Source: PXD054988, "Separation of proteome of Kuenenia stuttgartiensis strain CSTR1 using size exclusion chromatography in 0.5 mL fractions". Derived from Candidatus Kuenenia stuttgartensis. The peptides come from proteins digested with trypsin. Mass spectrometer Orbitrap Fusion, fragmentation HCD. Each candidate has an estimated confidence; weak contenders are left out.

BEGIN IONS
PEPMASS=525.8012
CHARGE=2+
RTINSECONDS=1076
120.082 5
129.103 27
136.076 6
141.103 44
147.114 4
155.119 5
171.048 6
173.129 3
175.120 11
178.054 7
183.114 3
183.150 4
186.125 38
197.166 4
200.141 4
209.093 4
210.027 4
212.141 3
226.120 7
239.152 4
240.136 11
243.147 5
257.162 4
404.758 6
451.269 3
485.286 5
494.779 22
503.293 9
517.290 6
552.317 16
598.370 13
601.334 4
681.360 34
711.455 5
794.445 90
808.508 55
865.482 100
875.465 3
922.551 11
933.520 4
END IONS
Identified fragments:
Imm-Y	136.08
y1	175.12
b1	186.13
b2-H2O	239.15
b2-NH3	240.14
b2	257.16
y3	451.27
prec-NH3²⁺	517.29
y4	552.32
y5	681.36
y6	794.45
y7	865.48
Possible peptides: {"[+57.0215]-KAIETYIR": "70%", "K[+57.0215]AIETYIR": "20%"}
The fragments leave the site open.